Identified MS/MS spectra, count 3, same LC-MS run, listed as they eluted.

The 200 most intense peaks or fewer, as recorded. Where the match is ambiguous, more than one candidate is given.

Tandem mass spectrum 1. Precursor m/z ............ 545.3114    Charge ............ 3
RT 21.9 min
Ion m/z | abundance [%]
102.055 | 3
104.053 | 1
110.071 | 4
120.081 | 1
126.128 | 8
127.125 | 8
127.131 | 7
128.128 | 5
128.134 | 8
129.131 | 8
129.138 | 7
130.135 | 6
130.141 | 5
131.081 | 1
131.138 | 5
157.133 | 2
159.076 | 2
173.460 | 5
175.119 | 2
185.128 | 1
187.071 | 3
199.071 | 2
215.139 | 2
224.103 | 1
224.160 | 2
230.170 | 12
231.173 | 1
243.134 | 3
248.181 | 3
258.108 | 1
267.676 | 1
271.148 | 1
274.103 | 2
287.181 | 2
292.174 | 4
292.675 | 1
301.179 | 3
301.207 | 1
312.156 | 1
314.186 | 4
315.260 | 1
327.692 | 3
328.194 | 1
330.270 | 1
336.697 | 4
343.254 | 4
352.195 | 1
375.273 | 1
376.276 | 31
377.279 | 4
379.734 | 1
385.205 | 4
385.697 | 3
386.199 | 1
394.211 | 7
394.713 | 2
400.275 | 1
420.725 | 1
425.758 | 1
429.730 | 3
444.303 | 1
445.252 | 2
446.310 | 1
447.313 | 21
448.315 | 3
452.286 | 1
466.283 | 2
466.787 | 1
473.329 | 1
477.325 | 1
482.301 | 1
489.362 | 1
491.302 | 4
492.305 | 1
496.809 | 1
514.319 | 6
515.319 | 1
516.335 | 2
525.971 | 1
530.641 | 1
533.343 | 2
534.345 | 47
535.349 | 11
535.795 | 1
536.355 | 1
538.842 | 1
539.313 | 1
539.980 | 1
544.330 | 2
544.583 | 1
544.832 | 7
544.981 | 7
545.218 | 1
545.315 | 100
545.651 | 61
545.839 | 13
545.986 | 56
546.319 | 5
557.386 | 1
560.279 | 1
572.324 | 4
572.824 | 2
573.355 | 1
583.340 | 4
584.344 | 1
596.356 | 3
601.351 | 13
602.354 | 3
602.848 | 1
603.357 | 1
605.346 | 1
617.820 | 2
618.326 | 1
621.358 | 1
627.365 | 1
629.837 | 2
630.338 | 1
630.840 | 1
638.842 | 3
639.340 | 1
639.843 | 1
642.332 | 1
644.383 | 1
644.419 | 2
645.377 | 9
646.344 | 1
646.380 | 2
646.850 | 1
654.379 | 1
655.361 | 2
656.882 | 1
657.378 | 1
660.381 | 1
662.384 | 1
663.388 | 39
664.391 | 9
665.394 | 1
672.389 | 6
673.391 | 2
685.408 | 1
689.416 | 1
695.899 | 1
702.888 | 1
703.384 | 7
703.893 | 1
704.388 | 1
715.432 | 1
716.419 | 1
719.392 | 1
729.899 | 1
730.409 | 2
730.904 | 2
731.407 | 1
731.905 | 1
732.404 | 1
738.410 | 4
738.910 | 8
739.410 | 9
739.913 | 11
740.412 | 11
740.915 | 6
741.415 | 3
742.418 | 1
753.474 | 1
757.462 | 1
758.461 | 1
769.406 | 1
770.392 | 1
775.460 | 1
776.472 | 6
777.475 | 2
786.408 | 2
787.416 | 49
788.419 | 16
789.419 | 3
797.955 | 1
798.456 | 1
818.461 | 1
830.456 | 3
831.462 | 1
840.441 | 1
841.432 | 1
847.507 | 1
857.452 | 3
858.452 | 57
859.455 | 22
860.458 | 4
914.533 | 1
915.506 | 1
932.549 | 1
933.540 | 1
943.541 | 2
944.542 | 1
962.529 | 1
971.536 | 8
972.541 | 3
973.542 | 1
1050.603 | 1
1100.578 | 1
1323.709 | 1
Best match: [+229.1629]-LGNSADALESAK[+229.1629]
Assignment confidence: high
Modifications: a TMT 6/10/11-plex tag on the N-terminus and a TMT 6/10/11-plex tag on K12
Chemical formula: C64[13C]8H122N16[15N]2O24
Precursor mass error: +2.2 ppm
Share of listed intensity explained: 52%
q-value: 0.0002
Protein's organism: Homo sapiens
Measured neutral mass: 1632.912 Da
Order not fixed by the main ion series: none
Annotation:
b7	858.452
b6	787.416
y3	534.345
y4	663.388
y1	376.276
b7 isotope	859.455
y2	447.313
b6 isotope	788.419
b4	601.351
intact tag	230.170
y3 isotope	535.349
y4 isotope	664.391
y4-18	645.377
reporter	126.128
b8	971.536
reporter	127.125
reporter	128.134
reporter	129.131
reporter	127.131
reporter	129.138
b3	514.319
reporter	130.135
b5	672.389
y5	776.472
reporter	131.138
reporter	128.128
reporter	130.141
b7 2nd isotope	860.458
y1 isotope	377.279
b4-18	583.340
b1	343.254
b6 2nd isotope	789.419
b8 isotope	972.541
y2 isotope	448.315
b4 isotope	602.354
LE internal	243.134
AD internal	187.071
a7	830.456
immonium E	102.055
LE-28 internal	215.139
y4-18 isotope	646.380
y3-18	516.335
b5-17	655.361
y5 isotope	777.475
SA internal	159.076
AL-28 internal	157.133
a8	943.541
b5 isotope	673.391
y2^2+	224.160
SAD internal	274.103
y11^2+ isotope	646.850
b3 isotope	515.319
y4 2nd isotope	665.394
y3 2nd isotope	536.355
y7	962.529
a1	315.260
AL internal	185.128
y6	847.507
SA-28 internal	131.081
b2	400.275
y11^2+	646.344
b9	1100.578
b6-17	770.392
intact tag isotope	231.173
y5-18	758.461
a8 isotope	944.542
b8 2nd isotope	973.542
b4-18 isotope	584.344
a7 isotope	831.462
a4	573.355
b5-18	654.379
b7-18	840.441
b7-17	841.432
b4 2nd isotope	603.357
b6-18	769.406
y5-18^2+	379.734
ADA internal	258.108
y3^2+	267.676

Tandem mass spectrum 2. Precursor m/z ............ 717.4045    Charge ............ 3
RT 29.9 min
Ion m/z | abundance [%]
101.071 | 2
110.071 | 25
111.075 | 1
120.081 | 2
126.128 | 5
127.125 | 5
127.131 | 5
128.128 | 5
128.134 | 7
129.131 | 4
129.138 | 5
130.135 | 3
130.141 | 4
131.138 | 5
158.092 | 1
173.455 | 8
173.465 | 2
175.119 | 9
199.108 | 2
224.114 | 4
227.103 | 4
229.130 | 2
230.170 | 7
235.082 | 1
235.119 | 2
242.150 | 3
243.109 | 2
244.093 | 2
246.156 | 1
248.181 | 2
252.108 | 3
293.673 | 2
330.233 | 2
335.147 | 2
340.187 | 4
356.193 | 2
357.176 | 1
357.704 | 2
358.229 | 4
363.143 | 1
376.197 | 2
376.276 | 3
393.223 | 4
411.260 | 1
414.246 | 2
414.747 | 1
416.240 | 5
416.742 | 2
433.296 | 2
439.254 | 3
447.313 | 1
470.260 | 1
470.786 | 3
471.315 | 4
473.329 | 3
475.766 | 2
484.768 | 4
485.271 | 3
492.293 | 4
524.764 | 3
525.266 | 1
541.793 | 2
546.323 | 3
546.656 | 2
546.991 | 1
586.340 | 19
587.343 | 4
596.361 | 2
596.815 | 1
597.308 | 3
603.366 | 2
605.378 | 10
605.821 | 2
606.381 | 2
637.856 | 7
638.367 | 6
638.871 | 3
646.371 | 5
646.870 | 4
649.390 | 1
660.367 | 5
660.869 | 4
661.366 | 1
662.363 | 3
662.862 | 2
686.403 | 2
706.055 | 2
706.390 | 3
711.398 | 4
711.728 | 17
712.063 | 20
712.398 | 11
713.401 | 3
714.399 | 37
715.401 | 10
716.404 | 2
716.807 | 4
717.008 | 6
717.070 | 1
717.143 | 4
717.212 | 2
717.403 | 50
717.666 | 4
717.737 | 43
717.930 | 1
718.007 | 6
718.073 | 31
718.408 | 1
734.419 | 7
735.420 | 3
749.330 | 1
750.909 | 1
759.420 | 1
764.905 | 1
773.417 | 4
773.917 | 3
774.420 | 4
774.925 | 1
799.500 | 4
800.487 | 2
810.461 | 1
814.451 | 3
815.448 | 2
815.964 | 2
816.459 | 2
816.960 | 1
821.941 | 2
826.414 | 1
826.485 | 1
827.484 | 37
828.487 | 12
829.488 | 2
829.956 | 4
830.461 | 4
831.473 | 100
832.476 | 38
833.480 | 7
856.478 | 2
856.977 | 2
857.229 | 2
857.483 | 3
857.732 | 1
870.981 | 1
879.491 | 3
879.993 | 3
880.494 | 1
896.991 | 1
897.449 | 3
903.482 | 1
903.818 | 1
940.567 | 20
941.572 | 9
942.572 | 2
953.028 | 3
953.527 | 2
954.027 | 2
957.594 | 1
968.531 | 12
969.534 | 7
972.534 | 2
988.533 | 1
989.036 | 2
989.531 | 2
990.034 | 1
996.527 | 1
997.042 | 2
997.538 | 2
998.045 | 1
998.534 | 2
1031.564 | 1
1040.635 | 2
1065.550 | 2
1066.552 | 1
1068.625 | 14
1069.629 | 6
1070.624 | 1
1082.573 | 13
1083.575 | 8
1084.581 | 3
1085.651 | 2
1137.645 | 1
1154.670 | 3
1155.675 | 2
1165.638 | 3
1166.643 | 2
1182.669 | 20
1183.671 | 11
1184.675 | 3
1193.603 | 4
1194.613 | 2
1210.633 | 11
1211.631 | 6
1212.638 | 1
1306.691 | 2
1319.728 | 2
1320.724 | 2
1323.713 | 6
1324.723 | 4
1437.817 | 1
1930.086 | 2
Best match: [+229.1629]-QLDQILQNHPEIVFAR
Assignment confidence: high
Modifications: a TMT 6/10/11-plex tag on the N-terminus
Chemical formula: C94[13C]4H157N26[15N]O27
Precursor mass error: +3.2 ppm
Share of listed intensity explained: 84%
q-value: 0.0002
Protein's organism: Homo sapiens
Measured neutral mass: 2149.192 Da
Order not fixed by the main ion series: none
Annotation:
y7	831.473
parent^3+	717.403
parent^3+ isotope	717.737
y7 isotope	832.476
b4	714.399
b5	827.484
parent^3+ 2nd isotope	718.073
immonium H	110.071
b6	940.567
b8	1182.669
parent-17^3+ isotope	712.063
b3	586.340
parent-17^3+	711.728
b7	1068.625
y9	1082.573
b5 isotope	828.487
y8	968.531
y10	1210.633
parent-17^3+ 2nd isotope	712.398
b8 isotope	1183.671
y5	605.378
b4 isotope	715.401
b6 isotope	941.572
y1	175.119
y9 isotope	1083.575
y6	734.419
y7 2nd isotope	833.480
reporter	128.134
intact tag	230.170
y8 isotope	969.534
y10 isotope	1211.631
y11	1323.713
b7 isotope	1069.629
b9^2+	660.367
reporter	126.128
y7^2+	416.240
reporter	127.131
reporter	131.138
reporter	127.125
reporter	129.138
reporter	128.128
reporter	130.141
y4	492.293
y10-17	1193.603
b3 isotope	587.343
b1	358.229
b12^2+ isotope	830.461
y11 isotope	1324.723
b9^2+ isotope	660.869
PEI internal	340.187
NH-28 internal	224.114
y8^2+	484.768
b12^2+	829.956
reporter	129.131
b2	471.315
b11^2+	773.417
y3	393.223
PE internal	227.103
b11^2+ 2nd isotope	774.420
parent-18^3+	711.398
b13^2+ isotope	879.993
b13^2+	879.491
a8	1154.670
b8 2nd isotope	1184.675
reporter	130.135
y6 isotope	735.420
b11^2+ isotope	773.917
NH internal	252.108
QI internal	242.150
y11^2+	662.363
PEIV internal	439.254
y10-17^2+	597.308
y8^2+ isotope	485.271
y7-17	814.451
b8-17	1165.638
b14^2+	953.028
y9 2nd isotope	1084.581
y10-17 isotope	1194.613
y5 isotope	606.381
b5 2nd isotope	829.488
QN internal	243.109
y9^2+	541.793
y7^2+ isotope	416.742
y8-18^2+	475.766
b14^2+ isotope	953.527
b4 2nd isotope	716.404
a8 isotope	1155.675
immonium F	120.081
y9-17	1065.550
PE-28 internal	199.108
y11-17	1306.691
b9	1319.728
y7-17 isotope	815.448
immonium Q	101.071
y10^2+	605.821
b14^2+ 2nd isotope	954.027
a1	330.233
y3-17	376.197
b9 isotope	1320.724
a4	686.403
b6 2nd isotope	942.572
y2-17	229.130
LQN internal	356.193
HP internal	235.119
b8-17 isotope	1166.643
y11^2+ isotope	662.862
a7	1040.635
DQ internal	244.093
parent^3+ 3rd isotope	718.408
y2	246.156
b11-17^2+	764.905
b11^2+ 3rd isotope	774.925
b5-17	810.461
y9-17 isotope	1066.552
y15^2+	896.991
y1-17	158.092
b13^2+ 2nd isotope	880.494
b9^2+ 2nd isotope	661.366
immonium H isotope	111.075
LDQ internal	357.176
LDQI internal	470.260
y10 2nd isotope	1212.638
y10-18^2+	596.815
b13-17^2+	870.981
b7 2nd isotope	1070.624

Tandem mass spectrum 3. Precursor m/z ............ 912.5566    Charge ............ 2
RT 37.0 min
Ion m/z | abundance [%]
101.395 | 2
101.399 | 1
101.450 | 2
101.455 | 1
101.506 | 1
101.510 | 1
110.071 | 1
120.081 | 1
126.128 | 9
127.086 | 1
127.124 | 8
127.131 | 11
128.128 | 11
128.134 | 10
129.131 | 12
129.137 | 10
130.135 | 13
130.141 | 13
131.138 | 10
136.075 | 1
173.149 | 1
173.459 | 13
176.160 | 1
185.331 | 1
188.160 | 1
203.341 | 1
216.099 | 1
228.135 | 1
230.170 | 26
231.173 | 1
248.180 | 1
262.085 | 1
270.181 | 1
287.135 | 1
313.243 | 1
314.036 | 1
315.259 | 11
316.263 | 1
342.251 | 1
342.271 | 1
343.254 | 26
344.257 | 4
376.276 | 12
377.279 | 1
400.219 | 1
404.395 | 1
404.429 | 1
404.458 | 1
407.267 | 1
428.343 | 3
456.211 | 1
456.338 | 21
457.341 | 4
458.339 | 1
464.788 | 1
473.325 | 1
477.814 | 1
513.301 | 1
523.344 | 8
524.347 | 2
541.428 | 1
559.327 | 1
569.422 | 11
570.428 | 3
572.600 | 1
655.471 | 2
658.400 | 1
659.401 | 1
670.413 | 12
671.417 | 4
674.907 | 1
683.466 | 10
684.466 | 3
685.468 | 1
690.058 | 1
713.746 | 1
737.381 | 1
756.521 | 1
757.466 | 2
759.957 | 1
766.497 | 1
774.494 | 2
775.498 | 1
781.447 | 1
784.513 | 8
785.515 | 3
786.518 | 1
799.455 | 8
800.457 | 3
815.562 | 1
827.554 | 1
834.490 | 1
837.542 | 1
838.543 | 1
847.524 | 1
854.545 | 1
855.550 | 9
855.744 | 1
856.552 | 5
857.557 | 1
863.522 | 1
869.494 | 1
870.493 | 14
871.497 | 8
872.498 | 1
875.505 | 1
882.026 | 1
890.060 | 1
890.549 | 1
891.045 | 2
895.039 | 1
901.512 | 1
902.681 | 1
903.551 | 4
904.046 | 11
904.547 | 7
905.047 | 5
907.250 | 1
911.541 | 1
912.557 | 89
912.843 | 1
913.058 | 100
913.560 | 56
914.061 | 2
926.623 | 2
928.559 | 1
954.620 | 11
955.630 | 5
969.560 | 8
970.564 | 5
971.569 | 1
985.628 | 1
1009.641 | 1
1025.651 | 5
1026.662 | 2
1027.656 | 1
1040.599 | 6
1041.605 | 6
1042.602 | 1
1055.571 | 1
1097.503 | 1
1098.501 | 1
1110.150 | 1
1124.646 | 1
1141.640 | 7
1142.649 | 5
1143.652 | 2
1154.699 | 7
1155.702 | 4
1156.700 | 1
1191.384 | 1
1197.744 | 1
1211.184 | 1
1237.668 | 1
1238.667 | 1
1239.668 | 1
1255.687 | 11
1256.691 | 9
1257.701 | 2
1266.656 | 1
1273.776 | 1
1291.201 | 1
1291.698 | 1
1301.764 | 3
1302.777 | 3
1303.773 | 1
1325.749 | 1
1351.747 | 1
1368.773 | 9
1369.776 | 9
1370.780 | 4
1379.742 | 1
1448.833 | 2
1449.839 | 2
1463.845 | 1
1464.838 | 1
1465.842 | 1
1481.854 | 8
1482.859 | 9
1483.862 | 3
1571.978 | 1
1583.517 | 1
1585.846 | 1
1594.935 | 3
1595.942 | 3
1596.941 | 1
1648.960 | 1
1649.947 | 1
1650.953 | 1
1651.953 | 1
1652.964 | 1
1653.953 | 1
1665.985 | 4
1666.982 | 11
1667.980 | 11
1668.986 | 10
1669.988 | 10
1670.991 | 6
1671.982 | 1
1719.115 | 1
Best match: [+229.1629]-IILNTAVAEFFK[+229.1629]
Assignment confidence: high
Modifications: a TMT 6/10/11-plex tag on the N-terminus and a TMT 6/10/11-plex tag on K12
Chemical formula: C82[13C]8H144N16[15N]2O21
Precursor mass error: +1.3 ppm
Share of listed intensity explained: 84%
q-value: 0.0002
Protein's organism: Homo sapiens
Measured neutral mass: 1823.099 Da
Order not fixed by the main ion series: none
Annotation:
parent^2+ isotope	913.058
parent^2+	912.557
parent^2+ 2nd isotope	913.560
b1	343.254
intact tag	230.170
b2	456.338
y5	870.493
reporter	130.135
reporter	130.141
y1	376.276
reporter	129.131
y3	670.413
a1	315.259
b3	569.422
y9	1255.687
b7	954.620
reporter	127.131
reporter	128.128
parent-17^2+	904.046
reporter	131.138
b4	683.466
reporter	129.137
reporter	128.134
b6	855.550
y10	1368.773
y9 isotope	1256.691
y10 isotope	1369.776
y11 isotope	1482.859
reporter	126.128
y11	1481.854
b5	784.513
y2	523.344
y6	969.560
y4	799.455
reporter	127.124
y5 isotope	871.497
parent-17^2+ isotope	904.547
y8	1141.640
b9	1154.699
y7	1040.599
y7 isotope	1041.605
b8	1025.651
y6 isotope	970.564
b7 isotope	955.630
parent-17^2+ 2nd isotope	905.047
y8 isotope	1142.649
b6 isotope	856.552
b9 isotope	1155.702
b2 isotope	457.341
parent-18^2+	903.551
y3 isotope	671.417
b1 isotope	344.257
y10 2nd isotope	1370.780
b3 isotope	570.428
y11 2nd isotope	1483.862
b10	1301.764
y4 isotope	800.457
b5 isotope	785.515
a2	428.343
b10 isotope	1302.777
b4 isotope	684.466
y2 isotope	524.347
parent^2+ 3rd isotope	914.061
b8 isotope	1026.662
b11 isotope	1449.839
y9 2nd isotope	1257.701
b11	1448.833
a4	655.471
y8 2nd isotope	1143.652
a7	926.623
y1 isotope	377.279
a5	756.521
y9-17	1238.667
a1 isotope	316.263
y7 2nd isotope	1042.602
b9 2nd isotope	1156.700
a6	827.554
b6-18	837.542
immonium F	120.081
intact tag isotope	231.173
b6 2nd isotope	857.557
a3	541.428
y9-17 isotope	1239.668
y10-17	1351.747
y6 2nd isotope	971.569
b10 2nd isotope	1303.773
y9-18	1237.668
y11-17	1464.838
y5 2nd isotope	872.498
a10	1273.776
NT internal	216.099
y11-17 isotope	1465.842
b5 2nd isotope	786.518
y4-18	781.447
b6-18 isotope	838.543
NTA internal	287.135
b4 2nd isotope	685.468
LN internal	228.135
y11-18	1463.845
LNTA internal	400.219
b5-18	766.497

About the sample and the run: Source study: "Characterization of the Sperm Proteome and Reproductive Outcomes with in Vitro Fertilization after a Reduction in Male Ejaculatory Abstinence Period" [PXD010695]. Taxonomy: Homo sapiens. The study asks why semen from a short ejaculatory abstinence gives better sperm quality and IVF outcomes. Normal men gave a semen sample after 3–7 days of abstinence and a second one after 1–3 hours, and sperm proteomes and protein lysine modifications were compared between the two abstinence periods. Sample conditions: material: sperm from semen; clinical group: normal. Proteins were proteolysed with trypsin. Mass spectrometer Orbitrap Fusion, fragmentation HCD.